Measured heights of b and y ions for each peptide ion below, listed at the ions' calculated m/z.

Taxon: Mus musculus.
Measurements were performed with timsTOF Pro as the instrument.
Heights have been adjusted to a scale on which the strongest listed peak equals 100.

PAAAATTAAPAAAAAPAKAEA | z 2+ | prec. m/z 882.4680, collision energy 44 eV
311.1714	80	b4
382.2085	100	b5
418.2296	14	y4
584.3038	44	b7
586.3195	82	y6
655.3409	53	b8
657.3566	14	y7
726.3781	59	b9
728.3937	80	y8
823.4308	18	b10
870.4680	68	y10
965.5051	77	b12
1036.5422	33	b13
1038.5579	36	y12

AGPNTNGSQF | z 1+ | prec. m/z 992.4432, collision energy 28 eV
441.2092	45	b5
552.2413	62	y5
555.2521	67	b6
653.2889	60	y6
699.3057	49	b8
767.3318	63	y7
827.3642	72	b9
864.3846	100	y8
921.4061	65	y9

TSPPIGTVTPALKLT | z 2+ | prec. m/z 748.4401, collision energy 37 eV
361.2445	100	y3
545.3657	57	y5
642.4185	67	y6
743.4662	87	y7
753.4141	20	b8
1000.6037	80	y10

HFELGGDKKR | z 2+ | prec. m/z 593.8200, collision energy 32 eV
414.1772	20	b3
431.3089	75	y3
527.2612	26	b4
546.3358	26	y4
584.2827	41	b5
603.3573	38	y5
660.3787	57	y6
756.3311	19	b7
773.4628	52	y7
884.4261	26	b8
902.5054	55	y8
1049.5739	100	y9

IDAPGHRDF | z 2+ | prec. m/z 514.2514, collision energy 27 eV
300.1554	19	b3
437.2143	41	y3
574.2732	36	y4
631.2947	46	y5
728.3475	100	y6
799.3846	54	y7
862.4166	10	b8
914.4115	69	y8

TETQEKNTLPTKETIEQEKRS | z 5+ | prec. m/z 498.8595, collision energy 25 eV
390.2459	57	y3
416.1958	65	b7²⁺
445.2405	93	y7²⁺
460.2038	58	b4
466.7196	81	b8²⁺
495.7644	70	y8²⁺
519.2885	37	y4
560.2856	17	y9²⁺
624.3331	19	y10²⁺
647.3471	53	y5
674.8570	46	y11²⁺
717.3414	19	b6
723.3834	100	y12²⁺
776.3897	48	y6
831.3843	62	b7
889.4738	26	y7
932.4319	36	b8
990.5214	15	y8

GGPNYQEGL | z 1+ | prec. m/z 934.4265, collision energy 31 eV
326.1459	62	b4
446.2245	62	y4
489.2092	30	b5
609.2878	59	y5
617.2678	100	b6
746.3104	85	b7
803.3318	57	b8
820.3835	75	y7

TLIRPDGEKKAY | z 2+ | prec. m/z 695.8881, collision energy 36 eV
328.2231	82	b3
381.2133	52	y3
484.3242	49	b4
509.3082	61	y4
695.3723	47	y6
696.4039	100	b6
882.4680	72	b8
907.4520	48	y8
1010.5629	71	b9

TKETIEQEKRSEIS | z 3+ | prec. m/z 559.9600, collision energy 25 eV
359.1925	6	b3
360.2060	7	y6²⁺
415.7163	7	b7²⁺
460.2402	11	b4
480.2376	8	b8²⁺
488.7565	13	y8²⁺
544.2852	7	b9²⁺
553.2778	11	y9²⁺
573.3243	7	b5
591.3097	12	y5
609.8199	17	y10²⁺
622.3357	10	b10²⁺
660.3437	39	y11²⁺
665.8517	8	b11²⁺
702.3668	10	b6
719.4046	8	y6
724.8650	100	y12²⁺
730.3730	11	b12²⁺
786.9150	12	b13²⁺
788.9125	11	y13²⁺
830.4254	1	b7
848.4472	3	y7
959.4680	8	b8
976.5058	8	y8
1087.5630	7	b9

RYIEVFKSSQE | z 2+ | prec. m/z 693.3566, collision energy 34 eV
363.1510	59	y3
433.2558	100	b3
450.1831	35	y4
562.2984	29	b4
578.2780	43	y5
661.3668	91	b5
725.3464	49	y6
808.4352	89	b6
824.4149	15	y7
936.5302	33	b7
953.4575	67	y8
1023.5622	29	b8

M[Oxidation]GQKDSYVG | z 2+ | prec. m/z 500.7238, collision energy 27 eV
333.1227	26	b3
461.2177	29	b4
576.2446	30	b5
663.2767	38	b6
668.3250	27	y6
796.3835	4	y7
826.3400	100	b7
853.4050	25	y8

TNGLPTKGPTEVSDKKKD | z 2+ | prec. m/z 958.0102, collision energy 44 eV
386.2034	64	b4
390.2347	84	y3
518.3297	88	y4
712.3988	25	b7
720.3887	68	y6
769.4203	80	b8
948.4996	29	y8
967.5208	100	b10

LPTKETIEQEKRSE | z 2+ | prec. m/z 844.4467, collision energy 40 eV
391.1936	52	y3
440.2867	62	b4
519.2885	52	y4
569.3293	62	b5
648.3311	48	y5
776.3897	100	y6
783.4611	67	b7
905.4323	61	y7
912.5037	55	b8
1018.5164	73	y8

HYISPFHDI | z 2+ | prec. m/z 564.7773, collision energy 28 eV
301.1295	89	b2
384.1878	27	y3
414.2136	50	b3
501.2456	42	b4
531.2562	52	y4
598.2984	52	b5
628.3090	43	y5
715.3409	77	y6
745.3668	62	b6
828.4250	37	y7
991.4883	100	y8